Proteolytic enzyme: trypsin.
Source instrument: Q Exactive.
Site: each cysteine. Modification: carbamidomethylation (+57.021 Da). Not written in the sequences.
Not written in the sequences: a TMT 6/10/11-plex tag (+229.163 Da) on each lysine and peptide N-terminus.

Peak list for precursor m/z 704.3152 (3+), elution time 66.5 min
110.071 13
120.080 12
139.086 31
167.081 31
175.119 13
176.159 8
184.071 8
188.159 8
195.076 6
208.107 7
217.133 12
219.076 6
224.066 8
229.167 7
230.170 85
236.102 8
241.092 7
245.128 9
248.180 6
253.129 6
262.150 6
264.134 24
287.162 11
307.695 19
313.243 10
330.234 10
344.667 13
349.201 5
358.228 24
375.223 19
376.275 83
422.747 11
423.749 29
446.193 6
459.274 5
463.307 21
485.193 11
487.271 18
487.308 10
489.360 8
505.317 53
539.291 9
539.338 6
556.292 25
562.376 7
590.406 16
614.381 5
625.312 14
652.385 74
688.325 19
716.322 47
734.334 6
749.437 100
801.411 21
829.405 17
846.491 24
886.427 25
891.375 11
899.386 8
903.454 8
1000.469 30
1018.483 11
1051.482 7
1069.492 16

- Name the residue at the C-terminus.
  K, that is, lysine.

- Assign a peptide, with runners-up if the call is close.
  QES[Phospho]CLGNS[Phospho]PPFEK
Confidence in the match: very strong, 99%
Other possibilities: none

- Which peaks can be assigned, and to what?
  imm(F) 120.080, internal PF-CO 217.133, whole tag 230.170, internal PF 245.128, a1 330.234, b1 358.228, y4 2+ 375.223, y1 376.275, y5 2+ 423.749, a2 459.274, b2 487.271, y2-H2O 487.308, y2 505.317, b3-H3PO4 556.292, y3 652.385, b4-H3PO4 716.322, y4 749.437, b5-H3PO4 829.405, y5 846.491, b6-H3PO4 886.427, b7-H3PO4 1000.469

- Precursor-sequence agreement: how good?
  Against the calculated m/z of 704.3156, the error is -0.5 ppm.

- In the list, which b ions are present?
  b1 and b2.

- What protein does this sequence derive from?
  Poly(ADP-ribose) glycohydrolase (PARG, Q86W56), residues 284 to 296.

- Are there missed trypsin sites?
  No missed cleavages.